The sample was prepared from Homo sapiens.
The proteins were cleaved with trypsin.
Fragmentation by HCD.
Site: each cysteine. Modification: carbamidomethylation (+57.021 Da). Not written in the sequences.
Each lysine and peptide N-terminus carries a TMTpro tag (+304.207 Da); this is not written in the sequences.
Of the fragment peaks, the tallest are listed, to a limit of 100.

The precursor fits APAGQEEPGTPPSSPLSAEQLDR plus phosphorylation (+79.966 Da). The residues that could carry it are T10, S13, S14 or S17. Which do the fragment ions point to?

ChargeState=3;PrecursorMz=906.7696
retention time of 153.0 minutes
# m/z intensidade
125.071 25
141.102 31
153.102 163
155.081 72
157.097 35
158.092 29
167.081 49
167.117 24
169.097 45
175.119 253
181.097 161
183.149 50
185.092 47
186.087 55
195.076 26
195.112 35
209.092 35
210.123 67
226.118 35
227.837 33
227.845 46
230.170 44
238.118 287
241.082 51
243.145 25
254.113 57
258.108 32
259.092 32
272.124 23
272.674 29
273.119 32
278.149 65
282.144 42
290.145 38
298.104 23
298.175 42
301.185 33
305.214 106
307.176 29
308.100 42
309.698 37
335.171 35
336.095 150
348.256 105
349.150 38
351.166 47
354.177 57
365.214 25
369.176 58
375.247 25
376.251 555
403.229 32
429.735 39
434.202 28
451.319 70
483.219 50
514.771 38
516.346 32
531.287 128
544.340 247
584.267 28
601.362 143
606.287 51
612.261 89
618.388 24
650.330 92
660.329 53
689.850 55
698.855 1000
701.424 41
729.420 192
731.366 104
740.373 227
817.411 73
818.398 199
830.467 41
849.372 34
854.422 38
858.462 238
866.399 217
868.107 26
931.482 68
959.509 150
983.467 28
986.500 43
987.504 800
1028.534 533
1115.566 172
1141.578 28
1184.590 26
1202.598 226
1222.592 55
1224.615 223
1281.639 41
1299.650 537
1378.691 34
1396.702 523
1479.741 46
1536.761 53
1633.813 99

What is seen for y13^2 at 698.855, y12 at 1299.650 and y13 at 1396.702 fits T10 and does not fit S13. The assignment to T10 agrees with y13^2 at 698.855, y12 at 1299.650 and y13 at 1396.702, while the assignment to S14 does not. A modification at T10 accounts for y13^2 at 698.855, y9 at 1028.534 and y12 at 1299.650, whereas one at S17 does not. APAGQEEPGT[Phospho]PPSSPLSAEQLDR, modified at T10.

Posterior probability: 0.99
Labelled peaks: 698.86 y13^2 | 987.50 b7 | 376.25 b1 | 1299.65 y12 | 1028.53 y9 | 1396.70 y13 | 175.12 y1 | 544.34 b3 | 858.46 b6 | 740.37 y14-H3PO4^2 | 1202.60 y11 | 1224.62 b10-H3PO4 | 866.40 y16^2 | 818.40 y7 | 729.42 b5 | 1115.57 y10 | 959.51 a7 | 336.10 internal PGT[Phospho] | 601.36 b4 | 531.29 y4 | 305.21 cleaved tag | 348.26 a1 | 731.37 y6 | 1633.81 y16-H3PO4 | 650.33 y12^2 | 612.26 internal PAGQEE | 817.41 y16-H3PO4^2 | 155.08 internal PG | 931.48 y8 | 369.18 internal PPSS | 354.18 internal PAGQ | 254.11 internal PSS-H2O | 689.85 y13-H2O^2 | 186.09 internal GQ | 1536.76 y15-H3PO4 | 660.33 y5 | 241.08 internal EE-H2O | 483.22 internal PAGQE | 167.08 internal PS-H2O | 185.09 internal PS | 1479.74 y14-H3PO4 | 169.10 internal PA | 282.14 internal PPS | 298.18 internal SPL | 830.47 a6 | 1281.64 y12-H2O | 701.42 a5 | 290.15 y2 | 514.77 y9^2 | 157.10 internal PS-CO | 195.11 internal PP | 226.12 internal PAG | 1378.69 y13-H2O | 273.12 y2-NH3 | 259.09 internal EE | 258.11 internal QE | 403.23 y3 | 516.35 a3 | 141.10 internal PA-CO | 158.09 y1-NH3 | 1141.58 b9 | 1184.59 y11-H2O | 167.12 internal PP-CO | 272.12 internal PSS